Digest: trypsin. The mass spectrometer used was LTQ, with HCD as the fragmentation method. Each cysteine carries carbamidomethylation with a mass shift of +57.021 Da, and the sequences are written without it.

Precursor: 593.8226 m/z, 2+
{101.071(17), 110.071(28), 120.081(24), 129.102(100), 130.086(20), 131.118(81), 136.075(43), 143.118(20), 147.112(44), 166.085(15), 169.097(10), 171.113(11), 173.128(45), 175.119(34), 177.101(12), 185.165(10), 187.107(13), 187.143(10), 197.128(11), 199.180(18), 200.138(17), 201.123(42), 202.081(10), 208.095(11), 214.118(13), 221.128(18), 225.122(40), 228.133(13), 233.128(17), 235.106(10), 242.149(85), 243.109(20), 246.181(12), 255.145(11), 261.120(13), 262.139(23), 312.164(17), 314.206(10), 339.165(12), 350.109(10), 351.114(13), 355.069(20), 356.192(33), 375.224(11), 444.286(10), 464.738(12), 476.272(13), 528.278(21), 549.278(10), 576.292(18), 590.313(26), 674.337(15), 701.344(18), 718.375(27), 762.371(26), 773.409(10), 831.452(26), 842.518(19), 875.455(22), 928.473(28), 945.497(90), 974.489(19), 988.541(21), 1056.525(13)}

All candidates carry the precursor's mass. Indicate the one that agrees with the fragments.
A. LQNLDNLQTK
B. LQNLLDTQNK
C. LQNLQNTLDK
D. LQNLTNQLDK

Best fit: C

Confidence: near certain
What each peak is: Q immonium 101.071, y1-H2O 129.102, y1-NH3 130.086, y1 147.112, b2-NH3 225.122, b2 242.149, y2 262.139, b3-NH3 339.165, b3 356.192, y3 375.224, y8-NH3++ 464.738, y4 476.272, y9-H2O++ 528.278, y5 590.313, y6-NH3 701.344, y6 718.375, y7 831.452, y8-NH3 928.473, y8 945.497, y9-NH3 1056.525